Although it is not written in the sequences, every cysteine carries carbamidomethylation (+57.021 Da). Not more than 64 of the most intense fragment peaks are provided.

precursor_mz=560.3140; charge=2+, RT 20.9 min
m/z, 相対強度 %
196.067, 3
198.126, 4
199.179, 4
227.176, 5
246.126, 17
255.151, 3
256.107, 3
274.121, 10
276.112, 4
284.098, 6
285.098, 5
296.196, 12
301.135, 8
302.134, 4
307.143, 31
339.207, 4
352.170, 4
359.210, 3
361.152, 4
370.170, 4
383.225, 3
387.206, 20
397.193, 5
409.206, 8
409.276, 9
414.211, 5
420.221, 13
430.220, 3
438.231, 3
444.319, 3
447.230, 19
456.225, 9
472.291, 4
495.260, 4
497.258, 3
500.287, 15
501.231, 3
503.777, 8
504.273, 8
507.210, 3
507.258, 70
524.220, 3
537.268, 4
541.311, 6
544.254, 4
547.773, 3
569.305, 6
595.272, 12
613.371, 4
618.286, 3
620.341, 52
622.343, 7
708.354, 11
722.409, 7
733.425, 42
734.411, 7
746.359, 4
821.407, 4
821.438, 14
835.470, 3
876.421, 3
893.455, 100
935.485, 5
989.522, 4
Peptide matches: {"LICLLSLCK": "99%"}
Elemental formula: C49H90N12O13S2; Calculated mass: 1118.6192 Da; Error: -5.1 ppm; Explained intensity: 65%; Bond coverage: 7 of 8; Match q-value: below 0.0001; Protein: Vacuolar protein sorting-associated protein 33 (VPS33, P20795); Organism: Saccharomyces cerevisiae
Fragment assignments:
y2: 307.143
y3: 420.221
y4: 507.258
y5: 620.341
y6: 733.425
y7: 893.455
y7++: 447.230
y8++: 503.777
b2: 227.176
b3: 387.206
b4: 500.287
b5: 613.371
y7-NH3: 876.421
y7-H2O++: 438.231
y8-NH3: 989.522
y8-NH3++: 495.260
a2: 199.179
a3: 359.210
a4: 472.291
internal-IC-CO: 246.126
internal-IC: 274.121
internal-SLC: 361.152

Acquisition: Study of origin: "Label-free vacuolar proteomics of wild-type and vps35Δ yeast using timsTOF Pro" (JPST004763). The sample was taken from Saccharomyces cerevisiae. Conditions of this sample: strain: BY4741; material: isolated vacuoles; genotype: vps35 deletion; time: stationary phase. The protease here was trypsin. MS instrument: timsTOF Pro.